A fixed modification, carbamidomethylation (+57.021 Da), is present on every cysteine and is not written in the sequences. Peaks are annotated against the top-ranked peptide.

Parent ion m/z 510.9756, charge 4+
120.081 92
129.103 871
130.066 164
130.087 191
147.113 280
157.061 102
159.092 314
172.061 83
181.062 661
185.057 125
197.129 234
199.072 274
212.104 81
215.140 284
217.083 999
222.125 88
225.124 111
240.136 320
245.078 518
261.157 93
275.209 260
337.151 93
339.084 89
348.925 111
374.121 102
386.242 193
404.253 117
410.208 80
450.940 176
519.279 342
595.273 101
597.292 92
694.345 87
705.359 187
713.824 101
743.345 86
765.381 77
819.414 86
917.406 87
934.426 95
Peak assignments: [(147.113, "y1 +K"), (275.209, "y2 +K"), (404.253, "y3 +E"), (519.279, "y4 +D"), (705.359, "y5 +W"), (410.208, "y6^2 +N"), (934.426, "y7 +D"), (245.078, "b2 +DE"), (374.121, "b3 +E"), (129.103, "y1-H2O"), (130.087, "y1-NH3"), (386.242, "y3-H2O"), (917.406, "y7-NH3"), (217.083, "a2"), (159.092, "imm W")]
Candidates:
* DEELEKDTM[Oxidation]DNWDEKK: 99%
PTMs: oxidation on M9; Molecular formula: C84H129N21O36S; Share of listed intensity explained: 55%; Cleavages seen: 9 of 15; From protein: Zinc finger CCCH domain-containing protein 15 (ZC3H15, Q8WU90); Organism: Homo sapiens; Measured neutral mass: 2039.873 Da

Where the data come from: Species sampled: Homo sapiens. Protease for the digest: trypsin. Precursors were fragmented using HCD.